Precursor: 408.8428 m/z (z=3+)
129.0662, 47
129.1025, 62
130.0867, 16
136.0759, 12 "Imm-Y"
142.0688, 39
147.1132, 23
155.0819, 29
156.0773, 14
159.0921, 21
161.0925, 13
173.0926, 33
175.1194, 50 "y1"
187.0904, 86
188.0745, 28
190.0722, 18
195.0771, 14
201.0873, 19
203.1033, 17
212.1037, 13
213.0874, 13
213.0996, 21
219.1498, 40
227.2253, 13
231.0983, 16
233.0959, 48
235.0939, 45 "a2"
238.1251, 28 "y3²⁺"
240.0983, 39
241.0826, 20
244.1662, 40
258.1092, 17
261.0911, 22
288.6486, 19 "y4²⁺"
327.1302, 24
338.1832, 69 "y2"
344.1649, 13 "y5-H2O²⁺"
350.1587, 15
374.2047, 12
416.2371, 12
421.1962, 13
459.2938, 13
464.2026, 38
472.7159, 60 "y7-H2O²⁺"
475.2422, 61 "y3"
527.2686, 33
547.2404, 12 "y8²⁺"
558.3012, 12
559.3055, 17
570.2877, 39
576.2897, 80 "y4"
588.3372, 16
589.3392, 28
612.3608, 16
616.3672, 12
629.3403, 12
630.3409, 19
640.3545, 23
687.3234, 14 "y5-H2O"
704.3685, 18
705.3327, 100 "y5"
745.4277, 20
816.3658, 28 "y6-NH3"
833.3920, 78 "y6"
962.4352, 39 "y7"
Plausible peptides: {"MMEQETHYR": 0.99}
Calculated mass: 1223.5063 Da; Error: +0.2 ppm; Matched intensity: 38%; Bond coverage: 8 of 8; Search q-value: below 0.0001; Organism: Danio rerio

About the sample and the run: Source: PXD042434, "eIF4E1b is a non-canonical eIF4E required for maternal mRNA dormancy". Sample origin: Danio rerio. Protein cleavage by trypsin. The method of fragmentation was HCD.